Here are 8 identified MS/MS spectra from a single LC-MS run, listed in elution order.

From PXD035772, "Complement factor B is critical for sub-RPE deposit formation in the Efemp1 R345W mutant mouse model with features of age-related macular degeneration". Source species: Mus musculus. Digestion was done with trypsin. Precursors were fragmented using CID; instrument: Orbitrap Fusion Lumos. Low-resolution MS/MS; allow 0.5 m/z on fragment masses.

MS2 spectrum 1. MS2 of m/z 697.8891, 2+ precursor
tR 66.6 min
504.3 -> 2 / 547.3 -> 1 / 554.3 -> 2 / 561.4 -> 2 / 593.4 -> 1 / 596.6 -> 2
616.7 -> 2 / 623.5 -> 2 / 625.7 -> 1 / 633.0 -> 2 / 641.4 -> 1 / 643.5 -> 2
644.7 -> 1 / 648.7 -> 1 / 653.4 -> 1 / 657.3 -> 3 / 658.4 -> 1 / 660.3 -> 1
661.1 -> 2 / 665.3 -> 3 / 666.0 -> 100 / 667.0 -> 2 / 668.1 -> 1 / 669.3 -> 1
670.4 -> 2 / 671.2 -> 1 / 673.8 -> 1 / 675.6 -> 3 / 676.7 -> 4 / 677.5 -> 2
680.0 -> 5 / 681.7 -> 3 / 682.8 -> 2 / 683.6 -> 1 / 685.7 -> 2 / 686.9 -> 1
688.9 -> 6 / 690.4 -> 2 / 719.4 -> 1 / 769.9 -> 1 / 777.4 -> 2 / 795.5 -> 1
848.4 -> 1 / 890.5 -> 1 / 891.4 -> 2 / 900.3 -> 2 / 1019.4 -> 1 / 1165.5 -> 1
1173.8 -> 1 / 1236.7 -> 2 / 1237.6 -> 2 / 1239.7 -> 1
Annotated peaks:
504.3 y2
688.9 precursor-H2O 2+
Top hit: [TMT6plex]-AM[Oxidation]VESQQK[TMT6plex]
Estimated confidence: probable, 90%
Monoisotopic mass: 1393.7641 Da
Precursor mass error: -0.3 ppm
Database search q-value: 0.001
From protein: Dystonin (Dst, Q91ZU6)
Taxon: Mus musculus

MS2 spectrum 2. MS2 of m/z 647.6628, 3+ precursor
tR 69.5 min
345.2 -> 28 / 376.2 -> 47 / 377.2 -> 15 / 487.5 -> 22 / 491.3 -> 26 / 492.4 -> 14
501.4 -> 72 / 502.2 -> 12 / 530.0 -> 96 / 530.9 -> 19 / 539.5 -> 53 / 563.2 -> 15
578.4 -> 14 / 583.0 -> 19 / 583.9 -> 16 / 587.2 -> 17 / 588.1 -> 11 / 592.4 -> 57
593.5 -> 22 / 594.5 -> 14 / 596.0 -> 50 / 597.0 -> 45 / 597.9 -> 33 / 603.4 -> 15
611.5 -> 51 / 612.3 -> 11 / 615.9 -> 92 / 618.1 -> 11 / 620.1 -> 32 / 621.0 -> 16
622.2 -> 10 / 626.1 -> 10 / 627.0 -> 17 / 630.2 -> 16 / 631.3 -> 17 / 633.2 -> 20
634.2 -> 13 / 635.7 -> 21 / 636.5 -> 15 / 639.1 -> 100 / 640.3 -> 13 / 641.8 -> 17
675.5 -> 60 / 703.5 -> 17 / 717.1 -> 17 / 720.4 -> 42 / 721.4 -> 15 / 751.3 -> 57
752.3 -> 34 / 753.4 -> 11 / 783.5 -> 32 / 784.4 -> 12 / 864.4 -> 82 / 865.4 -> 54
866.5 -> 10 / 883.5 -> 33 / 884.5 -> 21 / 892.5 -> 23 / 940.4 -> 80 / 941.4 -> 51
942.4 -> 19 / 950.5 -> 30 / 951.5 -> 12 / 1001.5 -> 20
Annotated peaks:
345.2 b1
376.2 y1
377.2 y1 isotope
491.3 y2
501.4 b6 2+
530.0 b7 2+
539.5 y7 2+
592.4 y3
593.5 y3 isotope
596.0 y8 2+
611.5 b8 2+
641.8 precursor-H2O 3+
675.5 b9 2+
720.4 y4
721.4 y4 isotope
751.3 b4
752.3 b4 isotope
783.5 b11 2+
864.4 b5
865.4 b5 isotope
883.5 y5
884.5 y5 isotope
940.4 y6
941.4 y6 isotope
1001.5 b6
Top hit: [TMT6plex]-DNYELHGYQTDK[TMT6plex]
Estimated confidence: confident, 99%
Monoisotopic mass: 1939.9682 Da
Precursor mass error: -0.8 ppm
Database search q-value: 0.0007

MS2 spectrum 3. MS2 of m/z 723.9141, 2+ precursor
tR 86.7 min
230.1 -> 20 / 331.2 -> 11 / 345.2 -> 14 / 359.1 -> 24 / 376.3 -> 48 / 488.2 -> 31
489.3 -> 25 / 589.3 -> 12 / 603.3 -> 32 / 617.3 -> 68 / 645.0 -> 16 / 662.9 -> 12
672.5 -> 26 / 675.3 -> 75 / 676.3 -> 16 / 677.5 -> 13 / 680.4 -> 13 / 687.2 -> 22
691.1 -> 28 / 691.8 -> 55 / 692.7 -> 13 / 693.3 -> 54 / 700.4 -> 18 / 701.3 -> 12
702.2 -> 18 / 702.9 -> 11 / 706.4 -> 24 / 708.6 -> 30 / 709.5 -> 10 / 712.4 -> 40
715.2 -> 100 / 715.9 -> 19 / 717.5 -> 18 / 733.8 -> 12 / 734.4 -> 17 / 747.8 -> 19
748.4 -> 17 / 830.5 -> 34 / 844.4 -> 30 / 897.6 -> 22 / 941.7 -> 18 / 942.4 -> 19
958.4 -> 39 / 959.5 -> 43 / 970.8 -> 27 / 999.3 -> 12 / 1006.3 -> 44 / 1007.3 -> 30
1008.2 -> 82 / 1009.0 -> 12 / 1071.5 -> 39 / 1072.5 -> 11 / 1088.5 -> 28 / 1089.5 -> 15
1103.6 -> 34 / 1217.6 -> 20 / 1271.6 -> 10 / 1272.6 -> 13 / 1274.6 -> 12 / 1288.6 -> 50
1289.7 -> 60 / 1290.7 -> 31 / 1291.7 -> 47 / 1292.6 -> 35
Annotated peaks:
331.2 a1
376.3 y1
488.2 b2
489.3 y2
589.3 a3
603.3 y3
617.3 b3
715.2 precursor-H2O 2+
717.5 y4
830.5 y5
844.4 b5
958.4 b6
959.5 y6
1071.5 b7
1072.5 b7 isotope
1088.5 y7
1089.5 y7 isotope
Top hit: [TMT6plex]-EEEINNLK[TMT6plex]
Estimated confidence: confident, 99%
Monoisotopic mass: 1445.8132 Da
Precursor mass error: +0.3 ppm
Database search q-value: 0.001
From protein: Rho-associated protein kinase 1 (Rock1, P70335)
Taxon: Mus musculus

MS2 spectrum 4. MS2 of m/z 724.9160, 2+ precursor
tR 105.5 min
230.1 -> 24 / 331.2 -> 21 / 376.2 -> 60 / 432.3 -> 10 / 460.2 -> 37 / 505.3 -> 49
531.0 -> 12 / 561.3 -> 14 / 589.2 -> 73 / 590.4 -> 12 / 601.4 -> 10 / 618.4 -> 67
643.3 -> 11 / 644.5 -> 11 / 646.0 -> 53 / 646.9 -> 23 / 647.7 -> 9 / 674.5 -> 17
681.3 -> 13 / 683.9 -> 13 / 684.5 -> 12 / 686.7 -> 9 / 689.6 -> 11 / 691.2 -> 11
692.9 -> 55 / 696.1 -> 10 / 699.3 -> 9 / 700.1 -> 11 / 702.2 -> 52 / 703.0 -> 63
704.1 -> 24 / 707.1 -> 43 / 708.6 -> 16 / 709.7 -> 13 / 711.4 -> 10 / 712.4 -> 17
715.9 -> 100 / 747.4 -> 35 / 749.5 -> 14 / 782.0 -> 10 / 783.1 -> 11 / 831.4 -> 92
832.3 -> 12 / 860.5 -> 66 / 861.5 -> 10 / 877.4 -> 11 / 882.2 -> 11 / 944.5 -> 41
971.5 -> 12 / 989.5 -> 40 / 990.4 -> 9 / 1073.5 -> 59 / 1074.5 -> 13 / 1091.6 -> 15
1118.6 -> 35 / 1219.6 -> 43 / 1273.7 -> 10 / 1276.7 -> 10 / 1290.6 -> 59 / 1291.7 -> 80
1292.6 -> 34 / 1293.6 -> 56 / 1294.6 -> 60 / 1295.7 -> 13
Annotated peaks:
331.2 b1
376.2 y1
432.3 a2
460.2 b2
505.3 y2
561.3 a3
589.2 b3
590.4 b3 isotope
601.4 y3-NH3
618.4 y3
702.2 b4
715.9 precursor-H2O 2+
747.4 y4
831.4 b5
832.3 b5 isotope
860.5 y5
861.5 y5 isotope
944.5 b6
971.5 y6-H2O
989.5 y6
990.4 y6 isotope
1073.5 b7
1074.5 b7 isotope
1118.6 y7
Top hit: [TMT6plex]-TEELEIEK[TMT6plex]
Estimated confidence: confident, 99%
Monoisotopic mass: 1447.8176 Da
Precursor mass error: -0.1 ppm
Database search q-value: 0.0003
From protein: Retinal guanylyl cyclase 2 (Gucy2f, Q5SDA5)
Taxon: Mus musculus

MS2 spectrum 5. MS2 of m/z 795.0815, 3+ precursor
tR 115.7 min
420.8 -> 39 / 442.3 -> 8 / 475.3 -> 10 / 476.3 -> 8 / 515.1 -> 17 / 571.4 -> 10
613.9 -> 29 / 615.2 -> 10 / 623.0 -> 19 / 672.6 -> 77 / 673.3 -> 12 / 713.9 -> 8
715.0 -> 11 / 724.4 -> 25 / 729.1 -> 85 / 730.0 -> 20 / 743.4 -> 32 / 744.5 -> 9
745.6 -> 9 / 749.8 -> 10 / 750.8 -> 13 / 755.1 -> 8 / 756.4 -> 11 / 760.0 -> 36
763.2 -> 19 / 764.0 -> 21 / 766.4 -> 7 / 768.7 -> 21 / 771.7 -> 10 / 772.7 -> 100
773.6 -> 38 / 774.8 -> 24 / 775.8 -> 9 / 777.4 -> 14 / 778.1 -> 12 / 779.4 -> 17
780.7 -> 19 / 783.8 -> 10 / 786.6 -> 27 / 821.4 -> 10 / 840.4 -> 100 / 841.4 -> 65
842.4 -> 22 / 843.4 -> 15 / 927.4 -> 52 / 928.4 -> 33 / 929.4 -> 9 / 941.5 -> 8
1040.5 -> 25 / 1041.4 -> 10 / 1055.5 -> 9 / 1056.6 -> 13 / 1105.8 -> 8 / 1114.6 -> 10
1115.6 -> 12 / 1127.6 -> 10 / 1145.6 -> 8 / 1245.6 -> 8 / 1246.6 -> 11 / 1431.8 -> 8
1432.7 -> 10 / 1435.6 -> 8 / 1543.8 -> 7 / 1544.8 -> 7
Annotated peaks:
420.8 y7 2+
442.3 b2
571.4 b3
613.9 b10-H2O 2+
623.0 b10 2+
672.6 b11 2+
729.1 b12 2+
743.4 y6
744.5 y6 isotope
756.4 b5
772.7 b13 2+
821.4 b14 2+
840.4 y7
841.4 y7 isotope
927.4 y8
928.4 y8 isotope
941.5 b7
1040.5 y9
1041.4 y9 isotope
1115.6 b9
1543.8 b13
1544.8 b13 isotope
Top hit: [TMT6plex]-IVEGQGQSSEVISPPEEVNR
Estimated confidence: probable, 90%
Monoisotopic mass: 2382.2230 Da
Precursor mass error: -0.1 ppm
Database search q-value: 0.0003
From protein: Kinesin-like protein KIF1B (Kif1b, Q60575)
Taxon: Mus musculus

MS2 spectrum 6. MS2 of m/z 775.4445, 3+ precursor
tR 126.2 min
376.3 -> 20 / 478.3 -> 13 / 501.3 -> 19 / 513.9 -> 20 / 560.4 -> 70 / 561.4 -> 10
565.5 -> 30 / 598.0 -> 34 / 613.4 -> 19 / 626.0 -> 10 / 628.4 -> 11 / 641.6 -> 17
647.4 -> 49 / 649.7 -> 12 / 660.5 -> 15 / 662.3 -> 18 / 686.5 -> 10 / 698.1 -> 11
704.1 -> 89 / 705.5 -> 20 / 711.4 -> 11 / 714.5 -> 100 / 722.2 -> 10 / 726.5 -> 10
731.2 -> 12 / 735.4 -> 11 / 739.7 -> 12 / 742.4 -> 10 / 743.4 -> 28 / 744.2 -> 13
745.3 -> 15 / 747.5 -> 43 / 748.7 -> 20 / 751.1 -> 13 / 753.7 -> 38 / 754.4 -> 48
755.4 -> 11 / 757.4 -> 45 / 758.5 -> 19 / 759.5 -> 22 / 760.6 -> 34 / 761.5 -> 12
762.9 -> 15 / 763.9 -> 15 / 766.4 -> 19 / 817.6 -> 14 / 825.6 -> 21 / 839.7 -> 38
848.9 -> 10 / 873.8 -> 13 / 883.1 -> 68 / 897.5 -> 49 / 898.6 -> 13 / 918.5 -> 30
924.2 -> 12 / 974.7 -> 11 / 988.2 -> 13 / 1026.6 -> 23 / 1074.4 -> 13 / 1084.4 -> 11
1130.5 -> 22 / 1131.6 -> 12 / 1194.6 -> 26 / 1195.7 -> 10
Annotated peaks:
376.3 y1
513.9 b7 2+
560.4 y3
561.4 y3 isotope
598.0 b9 2+
628.4 b3
647.4 y4
704.1 b11 2+
742.4 y5-H2O
743.4 y5-NH3
744.2 y5-NH3 isotope
754.4 b12 2+
760.6 y5
761.5 y5 isotope
817.6 y6
839.7 b14 2+
848.9 y15 2+
883.1 b15 2+
918.5 y7
1026.6 b7
1130.5 y9
1131.6 y9 isotope
1194.6 b9
1195.7 b9 isotope
Top hit: [TMT6plex]-RELPTLSPAPDTGLSPSK[TMT6plex]
Estimated confidence: confident, 99%
Monoisotopic mass: 2323.3153 Da
Precursor mass error: -1.6 ppm
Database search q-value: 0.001
From protein: Phosphatidylinositol 4-kinase beta (Pi4kb, Q8BKC8)
Taxon: Mus musculus

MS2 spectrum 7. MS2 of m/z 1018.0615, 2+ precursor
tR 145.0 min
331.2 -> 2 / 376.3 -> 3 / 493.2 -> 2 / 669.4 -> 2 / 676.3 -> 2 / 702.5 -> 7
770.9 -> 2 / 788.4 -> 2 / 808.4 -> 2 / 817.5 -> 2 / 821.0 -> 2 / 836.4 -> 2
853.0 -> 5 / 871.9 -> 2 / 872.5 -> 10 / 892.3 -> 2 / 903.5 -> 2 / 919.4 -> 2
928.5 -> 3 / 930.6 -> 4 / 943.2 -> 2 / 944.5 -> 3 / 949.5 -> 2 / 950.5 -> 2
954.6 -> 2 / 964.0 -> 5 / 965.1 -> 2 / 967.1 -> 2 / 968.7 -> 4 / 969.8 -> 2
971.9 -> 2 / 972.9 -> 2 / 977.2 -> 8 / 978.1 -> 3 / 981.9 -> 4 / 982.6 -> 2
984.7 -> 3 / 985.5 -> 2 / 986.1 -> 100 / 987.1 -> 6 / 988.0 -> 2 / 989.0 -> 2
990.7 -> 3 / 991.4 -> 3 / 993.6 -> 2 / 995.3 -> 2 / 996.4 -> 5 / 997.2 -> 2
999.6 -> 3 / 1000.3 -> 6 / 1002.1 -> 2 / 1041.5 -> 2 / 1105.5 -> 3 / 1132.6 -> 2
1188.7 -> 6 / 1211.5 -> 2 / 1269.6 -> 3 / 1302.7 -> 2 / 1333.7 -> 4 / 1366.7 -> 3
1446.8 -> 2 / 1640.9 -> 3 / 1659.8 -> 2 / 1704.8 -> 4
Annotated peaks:
331.2 b1
376.3 y1
669.4 b4
702.5 y4
817.5 y5
853.0 y13 2+
903.5 b6
930.6 y6
1105.5 b8
1132.6 y8
1333.7 b10
1366.7 y10
1446.8 b11
1659.8 b13
1704.8 y13
Top hit: [TMT6plex]-TPQISM[Oxidation]SDIDLNVK[TMT6plex]
Estimated confidence: probable, 90%
Monoisotopic mass: 2034.1073 Da
Precursor mass error: +0.6 ppm
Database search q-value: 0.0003
From protein: AHNAK nucleoprotein (Ahnak, E9Q616)
Taxon: Mus musculus

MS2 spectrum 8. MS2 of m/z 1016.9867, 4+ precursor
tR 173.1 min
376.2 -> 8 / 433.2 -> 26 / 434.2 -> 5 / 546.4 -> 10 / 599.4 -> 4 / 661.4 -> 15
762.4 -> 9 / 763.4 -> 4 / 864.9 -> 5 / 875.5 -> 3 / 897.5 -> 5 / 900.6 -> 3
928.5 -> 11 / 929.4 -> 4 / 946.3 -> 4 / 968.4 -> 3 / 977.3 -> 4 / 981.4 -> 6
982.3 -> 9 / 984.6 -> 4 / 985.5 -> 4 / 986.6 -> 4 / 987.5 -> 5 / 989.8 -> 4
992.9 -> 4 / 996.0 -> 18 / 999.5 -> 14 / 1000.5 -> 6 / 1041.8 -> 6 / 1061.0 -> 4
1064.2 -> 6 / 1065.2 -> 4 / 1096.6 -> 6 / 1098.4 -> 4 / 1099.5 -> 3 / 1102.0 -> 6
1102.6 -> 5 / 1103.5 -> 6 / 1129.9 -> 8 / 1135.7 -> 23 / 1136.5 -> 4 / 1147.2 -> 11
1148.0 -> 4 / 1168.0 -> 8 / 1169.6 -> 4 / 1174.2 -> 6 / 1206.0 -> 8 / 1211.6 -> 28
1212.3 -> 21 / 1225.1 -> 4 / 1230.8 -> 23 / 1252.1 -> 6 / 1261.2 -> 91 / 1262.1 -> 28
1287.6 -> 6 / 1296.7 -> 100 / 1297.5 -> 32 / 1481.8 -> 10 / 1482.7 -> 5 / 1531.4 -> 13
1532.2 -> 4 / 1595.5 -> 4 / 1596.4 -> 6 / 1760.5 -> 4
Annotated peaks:
376.2 y1
433.2 y2
434.2 y2 isotope
546.4 y3
661.4 y4
762.4 y5
763.4 y5 isotope
875.5 y6
897.5 b7
986.6 y7-H2O
1061.0 b18 2+
1096.6 b19 2+
1103.5 y8
1147.2 b20 2+
1211.6 b21 2+
1252.1 b22-H2O 2+
1261.2 b22 2+
1287.6 b23-H2O 2+
1296.7 b23 2+
1481.8 b27 2+
1531.4 b28 2+
1760.5 b32 2+
Top hit: [TMT6plex]-TADHTAAPTADGDDEEM[Oxidation]M[Oxidation]ATEVAPSSVVELTDLGK[TMT6plex]
Estimated confidence: probable, 90%
Monoisotopic mass: 4063.9131 Da
Precursor mass error: +1.1 ppm
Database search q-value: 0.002
From protein: Exportin-5 (Xpo5, Q924C1)
Taxon: Mus musculus